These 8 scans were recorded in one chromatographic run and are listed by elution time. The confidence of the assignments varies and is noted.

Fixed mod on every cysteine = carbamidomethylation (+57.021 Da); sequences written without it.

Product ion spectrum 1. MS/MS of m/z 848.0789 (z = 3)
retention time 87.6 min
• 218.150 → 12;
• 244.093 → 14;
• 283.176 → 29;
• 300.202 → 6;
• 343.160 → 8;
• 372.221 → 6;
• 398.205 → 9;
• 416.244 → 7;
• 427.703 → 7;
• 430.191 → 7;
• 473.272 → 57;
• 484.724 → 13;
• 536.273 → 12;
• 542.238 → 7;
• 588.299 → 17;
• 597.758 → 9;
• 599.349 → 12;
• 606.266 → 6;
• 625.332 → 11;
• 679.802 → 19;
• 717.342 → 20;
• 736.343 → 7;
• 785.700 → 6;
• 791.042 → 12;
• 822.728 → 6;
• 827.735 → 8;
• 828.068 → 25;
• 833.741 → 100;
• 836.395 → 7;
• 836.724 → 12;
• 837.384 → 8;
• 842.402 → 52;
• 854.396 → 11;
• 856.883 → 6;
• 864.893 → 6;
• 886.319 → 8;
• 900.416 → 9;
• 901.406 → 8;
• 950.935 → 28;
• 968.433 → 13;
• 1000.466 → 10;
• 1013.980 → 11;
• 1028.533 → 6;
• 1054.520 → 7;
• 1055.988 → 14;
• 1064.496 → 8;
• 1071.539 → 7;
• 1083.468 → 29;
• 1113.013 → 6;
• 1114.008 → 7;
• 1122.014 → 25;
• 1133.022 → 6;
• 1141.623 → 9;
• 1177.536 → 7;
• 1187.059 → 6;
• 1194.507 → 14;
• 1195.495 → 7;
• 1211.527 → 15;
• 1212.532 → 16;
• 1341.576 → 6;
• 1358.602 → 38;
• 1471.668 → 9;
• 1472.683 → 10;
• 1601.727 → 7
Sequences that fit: {"[Carbamyl]-KKDQVTAQEIFQDNHEDGPTAK": "99%"}
Backbone bonds with an ion: 18 of 21
Annotated peaks:
ion	m/z
y2	218.15
DQ internal	244.09
b2-NH3	283.18
b2	300.20
DQV internal	343.16
b3-NH3	398.21
y4	416.24
y8^2+	427.70
TAQE internal	430.19
y5	473.27
y9^2+	484.72
b9^2+	536.27
y10^2+	542.24
y6	588.30
y11-NH3^2+	597.76
y11^2+	606.27
b5-NH3	625.33
y12^2+	679.80
y7	717.34
y13^2+	736.34
y21^3+	791.04
y8-H2O	836.40
parent-NH3^3+	842.40
y8	854.40
y15^2+	864.89
y16^2+	900.42
y17^2+	950.94
y9	968.43
y18^2+	1000.47
b9-NH3	1054.52
y19-NH3^2+	1055.99
y19^2+	1064.50
b9	1071.54
y10	1083.47
y20-H2O^2+	1113.01
y20^2+	1122.01
y21-NH3^2+	1177.54
y11-NH3	1194.51
y11	1211.53
y11 isotope	1212.53
y12-NH3	1341.58
y12	1358.60
y13	1471.67
y13 isotope	1472.68

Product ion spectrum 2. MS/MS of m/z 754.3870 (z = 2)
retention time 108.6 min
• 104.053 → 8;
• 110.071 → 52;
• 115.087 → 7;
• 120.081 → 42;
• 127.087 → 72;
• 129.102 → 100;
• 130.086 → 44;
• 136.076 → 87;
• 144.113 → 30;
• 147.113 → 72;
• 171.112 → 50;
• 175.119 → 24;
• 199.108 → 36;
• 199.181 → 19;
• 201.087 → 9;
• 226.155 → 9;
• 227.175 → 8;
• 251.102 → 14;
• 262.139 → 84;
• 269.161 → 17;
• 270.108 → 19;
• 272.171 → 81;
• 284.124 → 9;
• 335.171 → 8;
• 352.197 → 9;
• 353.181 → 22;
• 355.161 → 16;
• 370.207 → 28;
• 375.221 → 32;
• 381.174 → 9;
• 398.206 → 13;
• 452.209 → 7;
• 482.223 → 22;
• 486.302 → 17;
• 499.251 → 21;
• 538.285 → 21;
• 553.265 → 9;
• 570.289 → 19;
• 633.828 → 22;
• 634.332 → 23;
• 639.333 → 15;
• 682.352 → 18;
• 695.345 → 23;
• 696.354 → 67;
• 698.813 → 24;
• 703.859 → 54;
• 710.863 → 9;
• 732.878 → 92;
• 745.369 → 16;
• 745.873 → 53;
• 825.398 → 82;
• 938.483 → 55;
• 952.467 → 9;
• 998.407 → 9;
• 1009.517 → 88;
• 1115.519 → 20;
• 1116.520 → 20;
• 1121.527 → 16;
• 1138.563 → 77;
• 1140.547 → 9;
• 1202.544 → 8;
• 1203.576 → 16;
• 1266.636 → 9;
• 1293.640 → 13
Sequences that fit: {"[Carbamyl]-TPKEAIEGTYIDK": "99%"}
Backbone bonds with an ion: 12 of 12
Annotated peaks:
ion	m/z
y1-H2O	129.10
y1-NH3	130.09
immonium Y	136.08
y1	147.11
EA internal	201.09
PK internal	226.16
y2	262.14
b3-H2O	352.20
b3-NH3	353.18
b3	370.21
y3	375.22
b4-NH3	482.22
b4	499.25
y4	538.29
b5-NH3	553.27
b5	570.29
y11^2+	633.83
y11^2+ isotope	634.33
y5	639.33
y12^2+	682.35
y6	696.35
parent-H2O^2+	745.37
parent-NH3^2+	745.87
y7	825.40
y8	938.48
b9-H2O	952.47
y9	1009.52
b10-H2O	1115.52
b10-NH3	1116.52
y10-NH3	1121.53
y10	1138.56
y11	1266.64

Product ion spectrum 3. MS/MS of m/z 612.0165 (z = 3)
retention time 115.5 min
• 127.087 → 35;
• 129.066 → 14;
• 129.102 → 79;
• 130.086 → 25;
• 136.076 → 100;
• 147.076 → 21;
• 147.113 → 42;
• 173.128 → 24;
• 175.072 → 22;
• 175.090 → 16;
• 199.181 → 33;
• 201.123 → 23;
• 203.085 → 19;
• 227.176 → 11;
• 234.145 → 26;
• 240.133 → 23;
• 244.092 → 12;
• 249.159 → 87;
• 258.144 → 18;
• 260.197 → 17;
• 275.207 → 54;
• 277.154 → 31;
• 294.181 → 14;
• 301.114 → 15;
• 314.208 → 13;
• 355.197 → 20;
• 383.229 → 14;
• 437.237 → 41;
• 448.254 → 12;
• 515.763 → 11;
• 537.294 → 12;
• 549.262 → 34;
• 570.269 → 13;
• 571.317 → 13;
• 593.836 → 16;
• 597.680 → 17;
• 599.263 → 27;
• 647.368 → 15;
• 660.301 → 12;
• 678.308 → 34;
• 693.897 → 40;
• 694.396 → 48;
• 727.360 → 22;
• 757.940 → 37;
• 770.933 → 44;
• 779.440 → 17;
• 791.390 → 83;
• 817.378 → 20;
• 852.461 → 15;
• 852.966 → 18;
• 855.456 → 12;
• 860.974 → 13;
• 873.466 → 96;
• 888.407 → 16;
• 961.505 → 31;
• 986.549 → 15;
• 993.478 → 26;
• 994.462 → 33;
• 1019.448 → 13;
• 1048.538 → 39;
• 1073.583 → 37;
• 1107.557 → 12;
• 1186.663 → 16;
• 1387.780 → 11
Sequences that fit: {"[Carbamyl]-IYKSLLSLPEKEDKK": "65%", "IYK[Carbamyl]SLLSLPEKEDKK": "30%"}
The site of the modification is ambiguous.
Annotated peaks, assuming the first:
ion	m/z
a1	129.10
y1-NH3	130.09
immonium Y	136.08
y1	147.11
y2	275.21
SLL internal	314.21
PEK internal	355.20
y7^2+	437.24
b3	448.25
y9^2+	537.29
y10^2+	593.84
PEKED internal	599.26
y5	647.37
y12^2+	693.90
y12^2+ isotope	694.40
PEKEDK internal	727.36
y13^2+	757.94
y7-H2O	855.46
y7	873.47
y8	986.55
y9	1073.58
y10	1186.66

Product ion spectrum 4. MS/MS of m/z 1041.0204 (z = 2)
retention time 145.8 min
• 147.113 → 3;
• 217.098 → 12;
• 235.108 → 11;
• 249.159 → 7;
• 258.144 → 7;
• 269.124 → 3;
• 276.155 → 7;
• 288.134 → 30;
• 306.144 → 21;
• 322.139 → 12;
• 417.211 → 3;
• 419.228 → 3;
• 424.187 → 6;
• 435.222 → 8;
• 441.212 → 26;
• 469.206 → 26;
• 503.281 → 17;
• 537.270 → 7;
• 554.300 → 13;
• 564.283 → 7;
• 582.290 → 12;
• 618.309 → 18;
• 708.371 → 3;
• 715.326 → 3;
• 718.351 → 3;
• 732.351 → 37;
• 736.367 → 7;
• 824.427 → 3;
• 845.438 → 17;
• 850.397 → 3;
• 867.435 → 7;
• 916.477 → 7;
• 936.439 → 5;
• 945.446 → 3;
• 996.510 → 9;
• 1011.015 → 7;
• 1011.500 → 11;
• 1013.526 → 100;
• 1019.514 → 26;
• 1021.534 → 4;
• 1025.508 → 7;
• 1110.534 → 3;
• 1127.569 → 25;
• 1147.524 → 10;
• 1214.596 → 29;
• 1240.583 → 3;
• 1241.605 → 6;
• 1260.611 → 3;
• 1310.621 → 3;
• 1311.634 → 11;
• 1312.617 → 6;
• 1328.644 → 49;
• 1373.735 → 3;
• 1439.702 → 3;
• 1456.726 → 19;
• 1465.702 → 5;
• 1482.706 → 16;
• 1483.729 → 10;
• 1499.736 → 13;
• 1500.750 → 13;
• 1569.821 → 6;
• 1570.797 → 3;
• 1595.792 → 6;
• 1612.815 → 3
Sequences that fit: {"FSAYIK[Carbamyl]NSNPALNDNLEK": "99%"}
Backbone bonds with an ion: 15 of 17
Annotated peaks:
ion	m/z
y1	147.11
b2-H2O	217.10
b2	235.11
y2-H2O	258.14
y2	276.16
b3-H2O	288.13
b3	306.14
SAY internal	322.14
SAYI internal	435.22
a4	441.21
b4	469.21
y4	503.28
a5	554.30
y10^2+	564.28
b5	582.29
y5	618.31
y6-NH3	715.33
y6	732.35
b6-NH3	736.37
y7	845.44
b7	867.44
y8	916.48
y9	1013.53
y10-NH3	1110.53
y10	1127.57
y11	1214.60
y12-H2O	1310.62
y12	1328.64
y13-NH3	1482.71
y13	1499.74
y13 isotope	1500.75
y14-NH3	1595.79
y14	1612.82

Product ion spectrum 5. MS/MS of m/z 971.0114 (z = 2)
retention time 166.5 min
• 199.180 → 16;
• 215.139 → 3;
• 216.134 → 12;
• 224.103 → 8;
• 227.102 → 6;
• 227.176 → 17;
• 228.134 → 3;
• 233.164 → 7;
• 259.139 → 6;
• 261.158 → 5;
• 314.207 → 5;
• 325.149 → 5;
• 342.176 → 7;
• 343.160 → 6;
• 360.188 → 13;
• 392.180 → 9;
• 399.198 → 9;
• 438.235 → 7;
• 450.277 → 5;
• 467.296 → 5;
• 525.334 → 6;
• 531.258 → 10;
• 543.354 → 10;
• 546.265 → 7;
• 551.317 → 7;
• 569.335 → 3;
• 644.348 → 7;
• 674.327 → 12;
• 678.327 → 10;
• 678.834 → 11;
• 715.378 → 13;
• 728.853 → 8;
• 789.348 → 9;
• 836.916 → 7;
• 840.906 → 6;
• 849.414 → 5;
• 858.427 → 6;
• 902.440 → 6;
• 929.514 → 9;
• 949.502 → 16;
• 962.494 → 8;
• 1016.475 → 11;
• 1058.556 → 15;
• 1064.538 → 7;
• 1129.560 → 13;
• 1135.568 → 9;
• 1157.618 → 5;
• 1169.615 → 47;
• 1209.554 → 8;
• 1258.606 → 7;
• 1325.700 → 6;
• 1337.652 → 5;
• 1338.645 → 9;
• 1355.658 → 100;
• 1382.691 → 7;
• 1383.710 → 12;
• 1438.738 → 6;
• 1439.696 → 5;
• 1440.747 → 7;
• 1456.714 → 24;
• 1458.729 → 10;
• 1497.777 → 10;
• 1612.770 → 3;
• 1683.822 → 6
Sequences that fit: {"[Carbamyl]-LLSKTPELNLDQFHDK": "95%", "LLSK[Carbamyl]TPELNLDQFHDK": "5%"}
The site of the modification is ambiguous.
Backbone bonds with an ion: 10 of 15
Annotated peaks, assuming the first:
ion	m/z
NLD internal	343.16
y3	399.20
b4-H2O	467.30
y4	546.27
b5-NH3	569.34
y5	674.33
y11^2+	678.33
y11^2+ isotope	678.83
y12^2+	728.85
y6	789.35
y7	902.44
parent-NH3^2+	962.49
y8	1016.48
y9	1129.56
y10	1258.61
y11-H2O	1337.65
y11-NH3	1338.65
y11	1355.66
y12-NH3	1439.70
y12	1456.71

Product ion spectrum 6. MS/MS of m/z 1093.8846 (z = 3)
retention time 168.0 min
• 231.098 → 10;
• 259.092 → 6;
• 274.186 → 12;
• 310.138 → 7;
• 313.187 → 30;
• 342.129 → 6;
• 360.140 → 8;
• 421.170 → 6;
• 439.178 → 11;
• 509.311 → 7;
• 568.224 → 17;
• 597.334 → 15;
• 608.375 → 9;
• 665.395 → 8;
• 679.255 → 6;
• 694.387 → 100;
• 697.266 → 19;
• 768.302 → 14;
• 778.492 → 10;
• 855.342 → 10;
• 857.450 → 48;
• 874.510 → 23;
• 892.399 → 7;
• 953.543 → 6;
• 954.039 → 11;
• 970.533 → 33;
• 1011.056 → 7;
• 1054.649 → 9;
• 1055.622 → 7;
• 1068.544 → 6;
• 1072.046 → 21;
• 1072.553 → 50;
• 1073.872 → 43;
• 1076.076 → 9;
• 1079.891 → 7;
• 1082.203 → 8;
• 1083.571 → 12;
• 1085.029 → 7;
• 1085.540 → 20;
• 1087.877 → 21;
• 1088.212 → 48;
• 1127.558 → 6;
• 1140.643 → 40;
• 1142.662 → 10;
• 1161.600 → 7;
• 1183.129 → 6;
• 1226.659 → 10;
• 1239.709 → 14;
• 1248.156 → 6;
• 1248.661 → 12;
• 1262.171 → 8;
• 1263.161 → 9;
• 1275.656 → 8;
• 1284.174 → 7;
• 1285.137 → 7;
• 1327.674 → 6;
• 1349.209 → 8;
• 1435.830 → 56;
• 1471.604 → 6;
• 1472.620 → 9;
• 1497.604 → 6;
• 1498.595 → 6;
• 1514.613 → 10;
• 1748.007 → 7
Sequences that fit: {"QPTEEEASSK[Carbamyl]EDSAPSKPVVGIIYPPPEVR": "65%", "[Carbamyl]-QPTEEEASSKEDSAPSKPVVGIIYPPPEVR": "25%"}
The site of the modification is ambiguous.
Annotated peaks, assuming the first:
ion	m/z
TE internal	231.10
EE internal	259.09
y2	274.19
b3-NH3	310.14
PSK internal	313.19
TEE-H2O internal	342.13
TEE internal	360.14
b4-NH3	439.18
PSKPV internal	509.31
b5-NH3	568.22
y5	597.33
PSKPVV internal	608.38
y6	694.39
b6-NH3	697.27
b7-NH3	768.30
b8-NH3	855.34
y7	857.45
y16^2+	874.51
y18^2+	953.54
y18^2+ isotope	954.04
y8	970.53
y19^2+	1011.06
parent-H2O^3+	1087.88
parent-NH3^3+	1088.21
y10	1140.64
y11	1239.71
y23^2+	1248.16
y23^2+ isotope	1248.66
y13	1435.83
b14-H2O	1514.61
y16	1748.01

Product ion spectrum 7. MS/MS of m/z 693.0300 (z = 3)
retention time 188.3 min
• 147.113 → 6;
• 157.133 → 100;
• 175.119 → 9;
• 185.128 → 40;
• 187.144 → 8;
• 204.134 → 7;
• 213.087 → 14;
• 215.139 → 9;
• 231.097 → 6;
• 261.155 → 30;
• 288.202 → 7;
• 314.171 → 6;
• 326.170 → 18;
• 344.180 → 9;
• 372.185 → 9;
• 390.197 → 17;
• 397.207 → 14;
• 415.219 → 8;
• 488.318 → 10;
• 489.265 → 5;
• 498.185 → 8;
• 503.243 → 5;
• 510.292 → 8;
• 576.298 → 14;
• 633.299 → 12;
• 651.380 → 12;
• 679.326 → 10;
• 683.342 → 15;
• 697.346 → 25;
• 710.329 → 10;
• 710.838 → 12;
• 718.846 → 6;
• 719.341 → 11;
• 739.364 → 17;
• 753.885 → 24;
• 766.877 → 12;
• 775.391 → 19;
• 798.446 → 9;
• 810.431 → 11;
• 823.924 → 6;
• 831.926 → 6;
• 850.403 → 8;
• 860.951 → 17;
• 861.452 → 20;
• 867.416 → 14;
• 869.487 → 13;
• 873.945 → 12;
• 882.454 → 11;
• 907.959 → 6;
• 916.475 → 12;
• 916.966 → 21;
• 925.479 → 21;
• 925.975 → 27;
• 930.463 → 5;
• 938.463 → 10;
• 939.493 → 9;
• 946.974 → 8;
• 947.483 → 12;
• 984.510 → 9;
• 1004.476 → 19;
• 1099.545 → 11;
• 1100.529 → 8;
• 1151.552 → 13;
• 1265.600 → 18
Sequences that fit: {"AIETLIK[Carbamyl]NFHQYSVEGGK": "99%"}
Backbone bonds with an ion: 16 of 17
Annotated peaks:
ion	m/z
y1	147.11
a2	157.13
b2	185.13
TL-CO internal	187.14
y2	204.13
ET-H2O internal	213.09
TL internal	215.14
ET internal	231.10
y3	261.16
b3	314.17
IET-H2O internal	326.17
IET internal	344.18
y4-H2O	372.19
y4	390.20
b4-H2O	397.21
b4	415.22
y5	489.27
b5-H2O	510.29
y6	576.30
y11^2+	633.30
y12-NH3^2+	710.33
y12^2+	718.85
y12^2+ isotope	719.34
y7	739.36
y13-NH3^2+	766.88
y13^2+	775.39
y14^2+	831.93
y8-NH3	850.40
y8	867.42
y15-NH3^2+	873.95
y15^2+	882.45
y16-NH3^2+	938.46
y16^2+	946.97
y16^2+ isotope	947.48
y9	1004.48
y10	1151.55
y11	1265.60

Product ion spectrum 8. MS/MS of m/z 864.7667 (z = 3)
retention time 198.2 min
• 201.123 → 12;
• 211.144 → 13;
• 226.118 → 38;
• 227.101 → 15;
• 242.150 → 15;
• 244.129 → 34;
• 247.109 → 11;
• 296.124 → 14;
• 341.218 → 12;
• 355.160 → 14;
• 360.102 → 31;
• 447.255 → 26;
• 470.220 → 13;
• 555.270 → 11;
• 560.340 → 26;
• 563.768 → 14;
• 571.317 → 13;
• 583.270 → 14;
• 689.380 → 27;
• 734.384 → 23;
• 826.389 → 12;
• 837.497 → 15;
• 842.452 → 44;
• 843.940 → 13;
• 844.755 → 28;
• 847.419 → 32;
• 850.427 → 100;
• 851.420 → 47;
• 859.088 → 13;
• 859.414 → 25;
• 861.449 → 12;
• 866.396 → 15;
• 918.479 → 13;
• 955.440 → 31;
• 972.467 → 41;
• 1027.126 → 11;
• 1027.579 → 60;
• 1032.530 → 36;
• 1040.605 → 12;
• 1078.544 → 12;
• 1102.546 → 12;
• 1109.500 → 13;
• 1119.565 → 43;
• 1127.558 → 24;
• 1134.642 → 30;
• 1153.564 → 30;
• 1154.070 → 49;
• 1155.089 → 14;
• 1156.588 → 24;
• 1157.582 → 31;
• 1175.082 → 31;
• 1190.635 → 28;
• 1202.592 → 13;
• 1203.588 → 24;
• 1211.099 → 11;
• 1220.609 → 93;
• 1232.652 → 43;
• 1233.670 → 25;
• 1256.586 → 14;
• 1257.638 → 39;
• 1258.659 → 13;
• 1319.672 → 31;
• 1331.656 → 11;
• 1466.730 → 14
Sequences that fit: {"[Carbamyl]-KDPEQEVEKFVTSNTQELGKDK": "50%", "KDPEQEVEK[Carbamyl]FVTSNTQELGKDK": "50%"}
The site of the modification is ambiguous.
Annotated peaks, assuming the first:
ion	m/z
y2-H2O	244.13
PEQ internal	355.16
y4	447.26
y5	560.34
b9^2+	563.77
PEQEV internal	583.27
y6	689.38
parent-NH3^3+	859.09
y8	918.48
y9	1032.53
y10-NH3	1102.55
b9-NH3	1109.50
y10	1119.57
y20^2+	1153.56
y20^2+ isotope	1154.07
b20-NH3^2+	1157.58
y11-H2O	1202.59
y11-NH3	1203.59
y21^2+	1211.10
y11	1220.61
b10-NH3	1256.59
y12	1319.67
y13	1466.73

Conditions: Sample: Homo sapiens. Conditions of this sample: strain: LoVo. Peptides were produced with trypsin as the protease. Ion dissociation was performed by HCD.